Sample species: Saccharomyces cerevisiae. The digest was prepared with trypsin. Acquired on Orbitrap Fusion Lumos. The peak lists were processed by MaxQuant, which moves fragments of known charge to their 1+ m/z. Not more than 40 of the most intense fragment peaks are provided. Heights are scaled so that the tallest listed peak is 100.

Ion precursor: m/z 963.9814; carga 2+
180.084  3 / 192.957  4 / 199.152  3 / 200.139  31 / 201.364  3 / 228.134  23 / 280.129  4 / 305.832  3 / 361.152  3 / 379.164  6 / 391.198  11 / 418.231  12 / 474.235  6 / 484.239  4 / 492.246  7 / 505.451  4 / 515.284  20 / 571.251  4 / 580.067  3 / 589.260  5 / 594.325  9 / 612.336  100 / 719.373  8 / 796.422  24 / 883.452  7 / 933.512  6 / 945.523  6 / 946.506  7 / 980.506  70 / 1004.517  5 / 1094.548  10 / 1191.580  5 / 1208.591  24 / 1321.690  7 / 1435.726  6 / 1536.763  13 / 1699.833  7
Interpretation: NIYTNINNPSPSPPPSSK, 99%
Mods: none | Error: -0.0 ppm | Explained intensity: 85% | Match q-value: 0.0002 | Protein match: Protein SOK1 (SOK1, P40317) | Residues: 182-199
Peak identities:
180.084  3 [unassigned] / 192.957  4 [unassigned] / 199.152  3 [unassigned] / 200.139  31 [a2] / 201.364  3 [unassigned] / 228.134  23 [b2] / 280.129  4 [unassigned] / 305.832  3 [unassigned] / 361.152  3 [int. YTN-18] / 379.164  6 [int. YTN] / 391.198  11 [b3] / 418.231  12 [y4] / 474.235  6 [b4-18] / 484.239  4 [unassigned] / 492.246  7 [b4] / 505.451  4 [unassigned] / 515.284  20 [y5] / 571.251  4 [unassigned] / 580.067  3 [unassigned] / 589.260  5 [b5-17] / 594.325  9 [y6-18] / 612.336  100 [y6] / 719.373  8 [b6] / 796.422  24 [y8] / 883.452  7 [y9] / 933.512  6 [unassigned] / 945.523  6 [unassigned] / 946.506  7 [unassigned] / 980.506  70 [y10] / 1004.517  5 [unassigned] / 1094.548  10 [y11] / 1191.580  5 [unassigned] / 1208.591  24 [y12] / 1321.690  7 [unassigned] / 1435.726  6 [y14] / 1536.763  13 [y15] / 1699.833  7 [y16]